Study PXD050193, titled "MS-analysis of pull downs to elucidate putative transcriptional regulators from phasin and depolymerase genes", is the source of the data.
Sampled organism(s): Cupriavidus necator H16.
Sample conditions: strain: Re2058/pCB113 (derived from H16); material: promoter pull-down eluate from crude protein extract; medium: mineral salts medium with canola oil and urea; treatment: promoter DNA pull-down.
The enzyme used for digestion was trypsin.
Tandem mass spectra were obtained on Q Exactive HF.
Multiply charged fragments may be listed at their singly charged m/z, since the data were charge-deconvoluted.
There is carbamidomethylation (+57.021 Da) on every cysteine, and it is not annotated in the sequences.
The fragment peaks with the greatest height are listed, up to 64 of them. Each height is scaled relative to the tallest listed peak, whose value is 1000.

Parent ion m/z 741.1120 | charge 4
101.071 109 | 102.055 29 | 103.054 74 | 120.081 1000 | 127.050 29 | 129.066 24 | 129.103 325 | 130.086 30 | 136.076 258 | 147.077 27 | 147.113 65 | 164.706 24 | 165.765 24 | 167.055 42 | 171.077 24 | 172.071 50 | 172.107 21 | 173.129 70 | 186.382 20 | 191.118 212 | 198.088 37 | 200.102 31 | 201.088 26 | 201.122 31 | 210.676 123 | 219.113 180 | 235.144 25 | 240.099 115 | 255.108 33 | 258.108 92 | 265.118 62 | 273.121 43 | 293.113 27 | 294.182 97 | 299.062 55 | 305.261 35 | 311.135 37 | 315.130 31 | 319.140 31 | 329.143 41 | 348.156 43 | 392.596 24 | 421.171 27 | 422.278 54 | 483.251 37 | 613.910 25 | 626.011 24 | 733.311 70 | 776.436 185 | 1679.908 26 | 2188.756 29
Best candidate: FAEQADAFGNTVYEQADSLKPAADKFK
Estimated confidence: very likely
Modified residues: none
Bond coverage: 7 of 26
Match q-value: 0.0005
Source protein: Periplasmic chaperone PpiD (H16_A1499, Q0KBJ0)
Location: 402-428
Precursor neutral mass: 2960.419 Da
Peak assignments:
101.071 109 immonium Q | 102.055 29 immonium E | 103.054 74 unknown | 120.081 1000 immonium F | 127.050 29 unknown | 129.066 24 unknown | 129.103 325 y1-H2O | 130.086 30 y1-NH3 | 136.076 258 immonium Y | 147.077 27 unknown | 147.113 65 y1 | 164.706 24 unknown | 165.765 24 unknown | 167.055 42 unknown | 171.077 24 unknown | 172.071 50 int(GN) | 172.107 21 int(QA-CO) | 173.129 70 int(TV-CO) | 186.382 20 unknown | 191.118 212 a2 | 198.088 37 unknown | 200.102 31 int(QA) | 201.088 26 int(AE) | 201.122 31 int(TV) | 210.676 123 unknown | 219.113 180 b2 | 235.144 25 unknown | 240.099 115 int(EQ-H2O) | 255.108 33 int(GNT-H2O) | 258.108 92 int(EQ) | 265.118 62 int(YE-CO) | 273.121 43 int(GNT) | 293.113 27 int(YE) | 294.182 97 y2 | 299.062 55 unknown | 305.261 35 unknown | 311.135 37 int(AEQ-H2O) | 315.130 31 int(QAD) | 319.140 31 int(FGN) | 329.143 41 int(AEQ) | 348.156 43 b3 | 392.596 24 unknown | 421.171 27 int(YEQ) | 422.278 54 y3 | 483.251 37 unknown | 613.910 25 unknown | 626.011 24 unknown | 733.311 70 b7 | 776.436 185 y7 | 1679.908 26 unknown | 2188.756 29 unknown